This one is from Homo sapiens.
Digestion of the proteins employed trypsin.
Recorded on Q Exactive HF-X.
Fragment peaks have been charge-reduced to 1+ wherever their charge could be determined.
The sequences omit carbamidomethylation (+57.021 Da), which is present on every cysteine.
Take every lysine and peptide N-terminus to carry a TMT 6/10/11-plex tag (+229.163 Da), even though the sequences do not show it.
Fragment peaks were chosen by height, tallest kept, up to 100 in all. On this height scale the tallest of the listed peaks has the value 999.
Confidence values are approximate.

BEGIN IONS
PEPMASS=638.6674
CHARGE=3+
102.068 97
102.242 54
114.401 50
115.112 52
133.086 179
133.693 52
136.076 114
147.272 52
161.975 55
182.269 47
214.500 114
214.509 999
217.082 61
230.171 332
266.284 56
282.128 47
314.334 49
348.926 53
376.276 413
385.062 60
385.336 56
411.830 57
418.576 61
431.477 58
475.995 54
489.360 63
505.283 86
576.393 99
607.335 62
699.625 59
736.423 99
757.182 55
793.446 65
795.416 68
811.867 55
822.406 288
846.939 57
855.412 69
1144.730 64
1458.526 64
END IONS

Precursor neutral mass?
Applying (m/z − 1.00728) × 3 yields 1912.980 Da.

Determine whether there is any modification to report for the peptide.
No.

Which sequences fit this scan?
STSTSEPTTGCSLK
Assignment confidence: 0.99
Alternatives: none close

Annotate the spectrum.
230.171 is tag ion, 376.276 is y1+, 489.360 is y2+, 505.283 is b3+, 576.393 is y3+, 736.423 is y4+, 793.446 is y5+, 822.406 is b6+

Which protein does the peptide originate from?
Zinc finger protein 280C (ZNF280C, Q8ND82), residues 724 to 737.

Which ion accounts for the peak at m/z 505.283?
It is b3+ at m/z 505.283: the first 3 residues (STS), charge 1+.